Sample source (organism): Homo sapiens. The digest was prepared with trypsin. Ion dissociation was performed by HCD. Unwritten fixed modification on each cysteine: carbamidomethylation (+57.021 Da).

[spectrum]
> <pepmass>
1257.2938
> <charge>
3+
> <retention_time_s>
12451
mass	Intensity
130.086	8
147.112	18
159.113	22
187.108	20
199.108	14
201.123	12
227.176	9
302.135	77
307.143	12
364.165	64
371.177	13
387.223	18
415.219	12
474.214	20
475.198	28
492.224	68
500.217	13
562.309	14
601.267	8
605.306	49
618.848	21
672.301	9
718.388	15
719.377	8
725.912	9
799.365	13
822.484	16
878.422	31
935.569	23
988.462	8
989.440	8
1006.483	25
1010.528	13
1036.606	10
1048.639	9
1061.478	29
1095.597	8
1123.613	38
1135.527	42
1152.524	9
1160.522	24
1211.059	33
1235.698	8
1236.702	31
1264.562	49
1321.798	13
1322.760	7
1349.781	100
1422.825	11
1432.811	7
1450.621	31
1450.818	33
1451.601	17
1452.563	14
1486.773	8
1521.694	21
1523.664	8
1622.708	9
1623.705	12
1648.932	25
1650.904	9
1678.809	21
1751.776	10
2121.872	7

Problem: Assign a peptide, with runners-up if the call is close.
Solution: SVDIPENRVILITPTPLCETAWEEQCIIQGCK - high

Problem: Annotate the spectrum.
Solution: 130.086 (y1-17) | 147.112 (y1) | 159.113 (a2) | 187.108 (b2) | 199.108 (internal TP) | 227.176 (internal IL) | 302.135 (b3) | 307.143 (y2) | 364.165 (y3) | 371.177 (internal PLC) | 387.223 (a4) | 415.219 (b4) | 474.214 (y4-18) | 475.198 (y4-17) | 492.224 (y4) | 500.217 (internal PLCE) | 562.309 (b10^2) | 601.267 (internal PLCET) | 605.306 (y5) | 618.848 (b11^2) | 672.301 (internal PLCETA) | 718.388 (y6) | 725.912 (b13^2) | 878.422 (y7) | 989.440 (y8-17) | 1006.483 (y8) | 1010.528 (b9) | 1061.478 (y17^2) | 1123.613 (b10) | 1135.527 (y9) | 1160.522 (y19^2) | 1211.059 (y20^2) | 1236.702 (b11) | 1264.562 (y10) | 1349.781 (b12) | 1422.825 (a13) | 1432.811 (b13-18) | 1450.818 (b13) | 1521.694 (y12) | 1622.708 (y13) | 1623.705 (y13+i) | 1648.932 (b15) | 1751.776 (y14)

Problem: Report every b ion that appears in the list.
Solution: b2, b3, b4, b9, b10, b11, b12, b13 and b15.